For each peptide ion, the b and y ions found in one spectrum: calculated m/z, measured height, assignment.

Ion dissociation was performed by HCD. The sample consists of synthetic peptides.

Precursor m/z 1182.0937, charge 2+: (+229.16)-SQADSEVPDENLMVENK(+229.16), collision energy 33
317.202 : 0.15 <b1>
376.276 : 0.26 <y1>
445.261 : 0.19 <b2>
490.319 : 0.33 <y2>
516.298 : 0.12 <b3>
619.361 : 0.34 <y3>
631.325 : 0.72 <b4>
718.357 : 0.09 <b5>
718.430 : 0.17 <y4>
847.399 : 1.00 <b6>
849.470 : 0.19 <y5>
946.468 : 0.80 <b7>
962.554 : 0.09 <y6>
1043.521 : 0.02 <b8>
1076.597 : 0.10 <y7>
1158.548 : 0.18 <b9>
1205.640 : 0.17 <y8>
1287.590 : 0.06 <b10>
1320.667 : 0.04 <y9>
1401.633 : 0.12 <b11>
1417.719 : 0.59 <y10>
1514.717 : 0.06 <b12>
1516.788 : 0.09 <y11>
1645.758 : 0.07 <b13>
1732.862 : 0.07 <y13>
1744.826 : 0.03 <b14>
1847.889 : 0.02 <y14>
1873.869 : 0.02 <b15>
1918.927 : 0.02 <y15>
1987.912 : 0.01 <b16>

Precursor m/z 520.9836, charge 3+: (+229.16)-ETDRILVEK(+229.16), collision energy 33
366.198 : 0.67 <b4++>
376.276 : 0.33 <y1>
493.832 : 1.00 <y6++>
505.318 : 1.00 <y2>
575.287 : 0.33 <b3>
604.387 : 0.33 <y3>

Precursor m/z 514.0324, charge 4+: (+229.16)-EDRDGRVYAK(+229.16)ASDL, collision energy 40
132.102 : 0.51 <y1>
247.129 : 0.43 <y2>
315.674 : 0.30 <b3++>
320.168 : 0.43 <b6+++>
334.161 : 0.04 <y3>
353.191 : 0.06 <b7+++>
359.213 : 0.96 <b1>
373.188 : 0.62 <b4++>
401.698 : 0.06 <b5++>
407.546 : 0.11 <b8+++>
431.225 : 0.09 <b9+++>
474.240 : 1.00 <b2>
479.749 : 0.11 <b6++>
527.297 : 0.60 <y12+++>
550.311 : 0.13 <b10+++>
565.639 : 0.70 <y13+++>
573.990 : 0.09 <b11+++>
610.815 : 0.04 <b8++>
630.341 : 0.04 <b3>
641.343 : 0.06 <b13+++>
646.333 : 0.30 <b9++>
654.877 : 0.34 <y10++>
712.391 : 0.17 <y11++>
745.368 : 0.09 <b4>
762.456 : 0.11 <y5>
833.493 : 0.09 <y6>
996.556 : 0.06 <y7>

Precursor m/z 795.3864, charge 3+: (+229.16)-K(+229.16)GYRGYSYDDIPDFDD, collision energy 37
134.045 : 0.02 <y1>
249.072 : 0.07 <y2>
396.140 : 0.03 <y3>
482.311 : 0.04 <b4++>
587.428 : 0.02 <b1>
592.353 : 0.01 <b6++>
608.220 : 0.07 <y5>
635.869 : 0.02 <b7++>
717.401 : 0.02 <b8++>
774.914 : 0.18 <b9++>
832.428 : 1.00 <b10++>
888.970 : 0.04 <b11++>
995.010 : 0.04 <b13++>

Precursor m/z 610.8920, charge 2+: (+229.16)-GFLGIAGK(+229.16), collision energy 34
287.192 : 0.35 <b1>
376.276 : 0.18 <y1>
433.297 : 0.59 <y2>
434.260 : 0.69 <b2>
504.334 : 0.95 <y3>
547.344 : 0.63 <b3>
604.366 : 0.55 <b4>
617.418 : 0.28 <y4>
674.440 : 1.00 <y5>
717.450 : 0.54 <b5>
787.524 : 0.48 <y6>
788.487 : 0.41 <b6>
845.508 : 0.11 <b7>
934.592 : 0.17 <y7>

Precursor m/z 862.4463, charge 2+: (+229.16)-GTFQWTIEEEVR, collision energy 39
175.119 : 0.73 <y1>
274.187 : 1.00 <y2>
287.192 : 0.26 <b1>
388.239 : 0.38 <b2>
403.230 : 0.26 <y3>
532.273 : 0.33 <y4>
535.308 : 0.32 <b3>
661.315 : 0.11 <y5>
663.366 : 0.71 <b4>
774.399 : 0.09 <y6>
849.446 : 0.25 <b5>
875.447 : 0.16 <y7>
950.493 : 0.28 <b6>
1061.526 : 0.17 <y8>
1063.577 : 0.08 <b7>
1189.585 : 0.05 <y9>
1192.620 : 0.08 <b8>
1321.663 : 0.05 <b9>
1336.653 : 0.05 <y10>
1437.701 : 0.02 <y11>
1450.705 : 0.04 <b10>

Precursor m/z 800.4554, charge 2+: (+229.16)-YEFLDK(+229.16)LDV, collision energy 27
393.234 : 0.06 <b1>
522.276 : 0.09 <b2>
627.860 : 0.08 <b6++>
669.345 : 0.04 <b3>
684.402 : 0.21 <b7++>
703.455 : 0.27 <y4>
741.916 : 1.00 <b8++>
782.429 : 0.05 <b4>
818.482 : 0.06 <y5>
897.456 : 0.23 <b5>
931.566 : 0.03 <y6>
1078.635 : 0.06 <y7>
1207.677 : 0.04 <y8>

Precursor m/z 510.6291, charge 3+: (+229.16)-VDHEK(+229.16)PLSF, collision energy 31
166.086 : 0.04 <y1>
253.118 : 0.06 <y2>
291.166 : 0.12 <b3++>
329.239 : 0.02 <b1>
355.687 : 0.12 <b4++>
366.202 : 0.01 <y3>
444.266 : 0.18 <b2>
463.255 : 0.10 <y4>
534.316 : 1.00 <b5++>
581.324 : 0.10 <b3>
582.843 : 0.02 <b6++>
639.385 : 0.05 <b7++>
682.901 : 0.02 <b8++>
710.367 : 0.06 <b4>
820.513 : 0.05 <y5>
949.556 : 0.02 <y6>